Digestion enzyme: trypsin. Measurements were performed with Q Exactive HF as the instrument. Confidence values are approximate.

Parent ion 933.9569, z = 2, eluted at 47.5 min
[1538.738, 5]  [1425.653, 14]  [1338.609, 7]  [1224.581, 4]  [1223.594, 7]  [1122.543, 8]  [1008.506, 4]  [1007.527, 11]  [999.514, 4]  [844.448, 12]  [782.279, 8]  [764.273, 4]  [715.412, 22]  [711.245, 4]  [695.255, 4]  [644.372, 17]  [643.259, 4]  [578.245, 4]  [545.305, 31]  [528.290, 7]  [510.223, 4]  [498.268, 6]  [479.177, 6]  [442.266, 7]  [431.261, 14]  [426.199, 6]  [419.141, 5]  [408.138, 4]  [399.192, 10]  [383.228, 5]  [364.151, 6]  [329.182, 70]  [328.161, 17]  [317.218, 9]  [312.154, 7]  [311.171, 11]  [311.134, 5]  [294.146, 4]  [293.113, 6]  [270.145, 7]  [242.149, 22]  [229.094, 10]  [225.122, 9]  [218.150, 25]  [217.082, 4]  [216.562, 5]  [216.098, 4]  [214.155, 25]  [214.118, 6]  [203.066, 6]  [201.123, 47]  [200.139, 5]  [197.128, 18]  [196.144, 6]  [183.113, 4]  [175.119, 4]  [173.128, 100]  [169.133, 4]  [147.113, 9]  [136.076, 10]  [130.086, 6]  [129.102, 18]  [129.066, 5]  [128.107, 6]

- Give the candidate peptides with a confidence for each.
  SIQLSDTDYEAVNNVAK
How sure: near certain, 99%

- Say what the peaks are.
  147.113 [y1 +K], 218.150 [y2 +A], 317.218 [y3 +V], 431.261 [y4 +N], 545.305 [y5 +N], 644.372 [y6 +V], 715.412 [y7 +A], 844.448 [y8 +E], 1007.527 [y9 +Y], 1122.543 [y10 +D], 1223.594 [y11 +T], 1338.609 [y12 +D], 1425.653 [y13 +S], 1538.738 [y14 +L], 201.123 [b2 +SI], 329.182 [b3 +Q], 442.266 [b4 +L], 129.102 [y1-H2O], 130.086 [y1-NH3], 200.139 [y2-H2O], 183.113 [b2-H2O], 311.171 [b3-H2O], 312.154 [b3-NH3], 173.128 [a2], 203.066 [int(SD)], 214.118 [int(VN)], 214.155 [int(IQ-CO)], 217.082 [int(DT)], 229.094 [int(NN)], 242.149 [int(IQ)], 293.113 [int(YE)], 328.161 [int(VNN)], 364.151 [int(YEA)], 408.138 [int(DYE)], 419.141 [int(SDTD)], 479.177 [int(DYEA)], 136.076 [Y immonium]